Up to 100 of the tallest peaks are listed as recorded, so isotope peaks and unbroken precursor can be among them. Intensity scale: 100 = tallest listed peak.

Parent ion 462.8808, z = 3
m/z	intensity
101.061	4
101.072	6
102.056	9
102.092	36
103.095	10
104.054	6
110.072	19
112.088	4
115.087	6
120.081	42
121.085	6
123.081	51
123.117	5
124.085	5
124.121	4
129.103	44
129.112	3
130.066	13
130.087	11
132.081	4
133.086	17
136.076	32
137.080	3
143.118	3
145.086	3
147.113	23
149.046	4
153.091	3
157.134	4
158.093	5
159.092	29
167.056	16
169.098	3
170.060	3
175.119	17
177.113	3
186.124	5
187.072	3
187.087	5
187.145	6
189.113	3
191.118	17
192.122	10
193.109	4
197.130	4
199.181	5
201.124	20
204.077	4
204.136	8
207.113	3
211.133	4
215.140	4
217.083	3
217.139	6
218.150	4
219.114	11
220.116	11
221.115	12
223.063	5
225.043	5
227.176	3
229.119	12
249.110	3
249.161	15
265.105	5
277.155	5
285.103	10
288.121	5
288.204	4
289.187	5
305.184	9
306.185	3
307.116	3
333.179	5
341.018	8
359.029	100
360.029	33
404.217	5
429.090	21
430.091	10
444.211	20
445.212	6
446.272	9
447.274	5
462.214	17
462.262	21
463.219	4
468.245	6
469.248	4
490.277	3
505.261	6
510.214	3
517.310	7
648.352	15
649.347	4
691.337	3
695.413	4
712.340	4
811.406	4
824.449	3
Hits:
#1 HM[Oxidation]PAGWWTDAAK | confident
Modifications: oxidation on M2
Molecular formula: C63H87N17O17S
Calculated mass: 1385.6187 Da
Cleavages seen: 8 of 11
Organism: Nitrospira moscoviensis
Interpreted peaks: 104.054 is immonium M; 110.072 is immonium H; 129.103 is y1-18; 130.087 is y1-17; 147.113 is y1; 159.092 is immonium W; 201.124 is y2-17; 218.150 is y2; 285.103 is b2; 289.187 is y3; 404.217 is y4; 505.261 is y5; 510.214 is b5; 691.337 is y6

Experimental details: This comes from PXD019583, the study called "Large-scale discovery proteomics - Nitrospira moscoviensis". Sample: Nitrospira moscoviensis. Conditions of this sample: strain: M-1; genome: NZ_CP011801.1; material: cells; medium: NOB mineral salts medium with nitrite; setting: membrane bioreactor, steady state; extract: membrane protein fraction (DDM solubilised). Protease used: trypsin. Acquired on Q Exactive.